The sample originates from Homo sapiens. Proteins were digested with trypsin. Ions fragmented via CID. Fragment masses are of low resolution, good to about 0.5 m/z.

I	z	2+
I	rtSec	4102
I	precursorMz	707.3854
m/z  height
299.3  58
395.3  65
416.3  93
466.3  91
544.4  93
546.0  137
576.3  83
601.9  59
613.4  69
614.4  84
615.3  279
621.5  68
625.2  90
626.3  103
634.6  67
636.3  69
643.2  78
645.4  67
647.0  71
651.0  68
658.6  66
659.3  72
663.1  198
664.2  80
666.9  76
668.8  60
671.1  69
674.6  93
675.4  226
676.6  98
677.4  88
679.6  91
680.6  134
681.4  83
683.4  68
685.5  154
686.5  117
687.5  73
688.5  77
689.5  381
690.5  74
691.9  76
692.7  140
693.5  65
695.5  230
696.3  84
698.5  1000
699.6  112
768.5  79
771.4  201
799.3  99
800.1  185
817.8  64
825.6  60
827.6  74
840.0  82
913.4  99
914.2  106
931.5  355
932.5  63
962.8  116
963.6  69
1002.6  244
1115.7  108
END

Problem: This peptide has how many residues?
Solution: A total of 14 residues.

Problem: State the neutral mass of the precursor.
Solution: By the relation M = (m/z − 1.00728) × 2, M is 1412.756 Da.

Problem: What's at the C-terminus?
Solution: R, that is, arginine.

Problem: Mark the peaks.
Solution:
ion	m/z
b3	299.3
b4-NH3	395.3
y4	416.3
b5-NH3 or y9(2+)	466.3
y5	544.4
y6	615.3
b6-NH3	626.3
b7-NH3	683.4
precursor-H2O(2+)	698.5
y8	771.4
y9	931.5
y9 isotope	932.5
y10	1002.6
y11	1115.7

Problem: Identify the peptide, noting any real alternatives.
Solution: QGLLAC[+57.0215]GVAQGALR [confident, 99%]

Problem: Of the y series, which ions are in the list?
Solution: y4, y5, y6, y8, y9, y10 and y11.

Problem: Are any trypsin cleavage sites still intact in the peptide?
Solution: No.